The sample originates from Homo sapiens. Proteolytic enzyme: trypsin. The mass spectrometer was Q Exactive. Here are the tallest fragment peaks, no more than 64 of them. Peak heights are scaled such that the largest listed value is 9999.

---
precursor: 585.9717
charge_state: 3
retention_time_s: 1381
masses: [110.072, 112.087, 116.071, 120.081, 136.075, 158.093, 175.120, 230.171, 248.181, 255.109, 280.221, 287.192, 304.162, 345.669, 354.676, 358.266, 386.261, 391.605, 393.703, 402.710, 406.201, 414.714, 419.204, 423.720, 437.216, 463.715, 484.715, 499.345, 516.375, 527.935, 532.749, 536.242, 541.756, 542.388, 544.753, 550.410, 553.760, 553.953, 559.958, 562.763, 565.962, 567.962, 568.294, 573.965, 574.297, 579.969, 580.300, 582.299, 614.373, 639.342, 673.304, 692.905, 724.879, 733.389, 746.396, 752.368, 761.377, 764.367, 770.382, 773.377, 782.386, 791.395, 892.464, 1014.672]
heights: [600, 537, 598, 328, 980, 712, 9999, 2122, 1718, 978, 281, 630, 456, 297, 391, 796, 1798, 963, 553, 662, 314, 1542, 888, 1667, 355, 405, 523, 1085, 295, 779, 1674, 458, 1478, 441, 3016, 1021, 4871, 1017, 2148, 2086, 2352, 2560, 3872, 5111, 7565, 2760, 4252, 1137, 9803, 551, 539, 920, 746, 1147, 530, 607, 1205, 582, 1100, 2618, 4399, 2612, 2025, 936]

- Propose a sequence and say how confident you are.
  (tmt)-GVIDYDRDRFDR
Conf.: 99%
Runners-up: n/a

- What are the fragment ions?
  112.087 imm(R-17)
120.081 imm(F)
136.075 imm(Y)
158.093 y1-17
175.120 y1
230.171 intact tag
287.192 b1
345.669 y5-18^2
354.676 y5^2
358.266 a2
386.261 b2
419.204 y3-18
423.720 y6-18^2
437.216 y3
499.345 b3
562.763 y8-18^2
579.969 prec-18^3
580.300 prec-17^3
582.299 b8^2
614.373 b4
724.879 b10-18^2
782.386 b11-18^2
791.395 b11^2
892.464 b6

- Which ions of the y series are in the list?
  y1, y3 and y5.

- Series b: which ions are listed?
  b1, b2, b3, b4, b6, b8 and b11.

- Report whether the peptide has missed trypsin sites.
  Yes, 2: after R7 and R9.

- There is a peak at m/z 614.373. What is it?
  That's b4 at m/z 614.373, in other words the first 4 residues (GVID), charge 1+.